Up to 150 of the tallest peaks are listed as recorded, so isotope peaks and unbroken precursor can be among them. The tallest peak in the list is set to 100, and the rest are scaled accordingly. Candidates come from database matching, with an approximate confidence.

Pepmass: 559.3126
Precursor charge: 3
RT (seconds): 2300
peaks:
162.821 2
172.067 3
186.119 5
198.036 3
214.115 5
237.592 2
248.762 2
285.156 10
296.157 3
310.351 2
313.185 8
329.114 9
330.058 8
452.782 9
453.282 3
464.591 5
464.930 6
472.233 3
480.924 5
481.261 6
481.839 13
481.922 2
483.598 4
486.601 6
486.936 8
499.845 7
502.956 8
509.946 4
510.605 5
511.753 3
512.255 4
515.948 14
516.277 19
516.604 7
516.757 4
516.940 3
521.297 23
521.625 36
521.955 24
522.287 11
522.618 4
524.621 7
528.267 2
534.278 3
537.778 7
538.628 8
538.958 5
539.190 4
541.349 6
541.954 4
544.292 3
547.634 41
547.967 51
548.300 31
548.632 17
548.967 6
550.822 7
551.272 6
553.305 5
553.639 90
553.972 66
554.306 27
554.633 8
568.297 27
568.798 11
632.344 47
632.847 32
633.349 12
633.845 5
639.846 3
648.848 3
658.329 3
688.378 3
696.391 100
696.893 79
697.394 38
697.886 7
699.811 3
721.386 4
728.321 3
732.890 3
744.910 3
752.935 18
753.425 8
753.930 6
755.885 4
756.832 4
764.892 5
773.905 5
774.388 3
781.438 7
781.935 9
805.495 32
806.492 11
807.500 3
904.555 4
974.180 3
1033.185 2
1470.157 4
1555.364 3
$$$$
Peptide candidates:
1) NGIKKPRSQRYESL: 0.90
Molecular formula: C72H122N24O22
Mass error: -0.3 ppm
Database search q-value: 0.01
Protein match: Large ribosomal subunit protein eL29 (RPL29, P47914)
Protein positions: 19-32
Organism: Homo sapiens
Measured neutral mass: 1674.916 Da
Peak assignments: 568.297 [y9++], 632.344 [y10++], 696.391 [y11++], 752.935 [y12++], 781.438 [y13++], 521.297 [y13+++], 285.156 [b3], 541.349 [b5], 553.305 [prec-H2O+++], 553.639 [prec-NH3+++], 553.972 [prec-NH3+++ 13C], 554.306 [prec-NH3+++ 13C2], 568.798 [y9++ 13C], 632.847 [y10++ 13C], 633.349 [y10++ 13C2], 696.893 [y11++ 13C], 697.394 [y11++ 13C2], 781.935 [y13++ 13C]

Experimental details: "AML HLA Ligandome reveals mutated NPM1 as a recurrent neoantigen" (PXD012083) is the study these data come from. The sample analysed here came from Homo sapiens. Sample conditions: material: peripheral blood mononuclear cells; clinical group: acute myeloid leukemia; extract: HLA-bound peptides (immunoprecipitation). Protease digestion: not performed. Fragmentation: CID.